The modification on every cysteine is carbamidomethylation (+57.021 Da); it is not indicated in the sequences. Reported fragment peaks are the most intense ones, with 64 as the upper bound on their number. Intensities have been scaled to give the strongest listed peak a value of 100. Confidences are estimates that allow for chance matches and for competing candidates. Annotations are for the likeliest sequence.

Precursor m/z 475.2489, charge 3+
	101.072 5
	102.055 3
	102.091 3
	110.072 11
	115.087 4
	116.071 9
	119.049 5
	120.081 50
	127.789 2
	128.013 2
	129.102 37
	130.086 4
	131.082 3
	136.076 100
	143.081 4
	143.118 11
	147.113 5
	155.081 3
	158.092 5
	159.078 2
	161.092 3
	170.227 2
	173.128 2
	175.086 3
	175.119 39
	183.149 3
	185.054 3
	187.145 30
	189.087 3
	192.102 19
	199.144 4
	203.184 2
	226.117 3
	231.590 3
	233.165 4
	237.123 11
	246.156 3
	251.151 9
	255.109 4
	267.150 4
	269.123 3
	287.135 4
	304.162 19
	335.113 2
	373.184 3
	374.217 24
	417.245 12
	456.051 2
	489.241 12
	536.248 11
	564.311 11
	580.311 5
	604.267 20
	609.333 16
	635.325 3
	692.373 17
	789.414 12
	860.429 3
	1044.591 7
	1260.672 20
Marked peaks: y1 +R = 175.119, y2 +E = 304.162, y3 +I = 417.245, y4 +F = 564.311, y6 +GA = 692.373, y7 +P = 789.414, y9 +RV = 1044.591, y10++ +D = 580.311, y11 +T = 1260.672, b4 = 536.248, b5 +V = 635.325, b8 +PGA = 860.429, y1-NH3 = 158.092, y2-NH3 = 287.135, a2 = 237.123, PG internal = 155.081, PGA internal = 226.117, TDR internal = 373.184, imm(E) = 102.055, imm(F) = 120.081, imm(Y) = 136.076
Peptide call: YTDRVPGAFIER
Est. probability: 99%
Not ruled out: none in contention
Modifications: none; Chemical formula: C64H98N18O19; Bonds covered: 10 of 11; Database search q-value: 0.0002; Source protein: Uncharacterized protein (BJF96_g8977, A0A2J8BSG9); Residues the ladder does not order: G7-A8

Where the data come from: Source organism: Verticillium dahliae JR2. Mycelium grown 5 days in potato dextrose medium; protein extraction, GFP-Trap agarose pull-down, chloroform-methanol extraction, trypsin digest with RapiGest, StageTip cleanup; nanoLC-MS/MS on Q Exactive HF (HCD), MaxQuant/Perseus label-free analysis. Conditions of this sample: strain: JR2; material: mycelium; medium: potato dextrose medium; time: 5 days growth; extract: GFP-Trap pull-down eluate. The protein sample was treated with trypsin for digestion. The spectra were recorded on Q Exactive HF. Fragments with a clear isotope pattern were recalculated as singly charged ions.